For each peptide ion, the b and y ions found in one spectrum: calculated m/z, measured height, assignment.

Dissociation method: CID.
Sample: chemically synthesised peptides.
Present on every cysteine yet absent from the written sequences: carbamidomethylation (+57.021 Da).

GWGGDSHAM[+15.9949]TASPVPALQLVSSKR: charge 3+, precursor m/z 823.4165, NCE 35
244.108|100 b(2); 301.130|100 b(3); 303.214|200 y(2); 384.657|500 b(8) 2+; 390.246|300 y(3)
409.248|200 y(7) 2+; 458.174|100 b(9) 2+; 465.790|500 y(8) 2+; 473.178|300 b(5); 477.278|1500 y(4)
501.309|300 y(9) 2+; 508.698|200 b(10) 2+; 549.835|10000 y(10) 2+; 560.210|300 b(6); 576.346|2100 y(5)
587.733|400 b(12) 2+; 599.369|300 y(11) 2+; 636.259|1100 b(13) 2+; 647.896|2300 y(12) 2+; 685.793|1300 b(14) 2+
689.430|2100 y(6); 691.412|1600 y(13) 2+; 697.269|1100 b(7); 726.930|700 y(14) 2+; 734.320|500 b(15) 2+
768.306|1000 b(8); 769.838|1300 b(16) 2+; 777.454|800 y(15) 2+; 817.489|700 y(7); 850.972|900 y(16) 2+
886.490|1500 y(17) 2+; 890.410|600 b(18) 2+; 915.341|600 b(9); 930.573|1200 y(8); 946.952|800 b(19) 2+
955.020|900 y(18) 2+; 996.486|300 b(20) 2+; 998.536|1500 y(19) 2+; 1001.610|700 y(9); 1016.389|500 b(10)
1040.002|400 b(21) 2+; 1056.049|400 y(20) 2+; 1083.518|800 b(22) 2+; 1084.560|800 y(21) 2+; 1087.426|1200 b(11)
1098.663|8501 y(10); 1113.071|2300 y(22) 2+; 1147.565|400 b(23) 2+; 1174.458|2100 b(12); 1197.731|300 y(11)
1294.784|1000 y(12); 1370.579|2800 b(14); 1381.816|200 y(13)

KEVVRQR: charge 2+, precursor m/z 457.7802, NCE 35
175.119|2400 y(1); 258.145|500 b(2); 279.677|200 y(4) 2+; 303.178|1400 y(2); 306.695|100 b(5) 2+
329.211|10000 y(5) 2+; 357.213|600 b(3); 370.724|300 b(6) 2+; 393.733|2900 y(6) 2+; 558.347|800 y(4)
612.383|1100 b(5); 657.415|1400 y(5); 740.441|1700 b(6); 786.458|400 y(6)

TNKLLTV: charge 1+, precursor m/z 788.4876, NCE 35
344.193|1200 b(3); 445.302|200 y(4); 457.277|3301 b(4); 570.361|10000 b(5); 573.397|1400 y(5)
671.409|8501 b(6); 687.440|200 y(6)

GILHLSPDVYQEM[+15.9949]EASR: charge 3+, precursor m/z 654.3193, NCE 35
262.151|3000 y(2); 284.197|200 b(3); 305.137|300 y(5) 2+; 333.188|1899 y(3); 369.658|700 y(6) 2+
417.229|200 b(8) 2+; 421.256|500 b(4); 433.687|2800 y(7) 2+; 462.231|3301 y(4); 466.764|3899 b(9) 2+
515.219|6899 y(8) 2+; 534.340|1500 b(5); 548.295|7002 b(10) 2+; 564.753|500 y(9) 2+; 609.266|4800 y(5)
612.325|6899 b(11) 2+; 621.372|2100 b(6); 622.267|800 y(10) 2+; 670.793|1600 y(11) 2+; 676.846|4399 b(12) 2+
714.309|600 y(12) 2+; 718.425|100 b(7); 738.309|8799 y(6); 750.364|3101 b(13) 2+; 770.851|200 y(13) 2+
814.885|2900 b(14) 2+; 833.452|1899 b(8); 839.380|100 y(14) 2+; 850.403|8398 b(15) 2+; 866.367|5498 y(7)
893.919|3101 b(16) 2+; 895.923|200 y(15) 2+; 932.520|10000 b(9); 1029.431|1500 y(8); 1095.583|2800 b(10)
1223.642|700 b(11); 1352.684|200 b(12)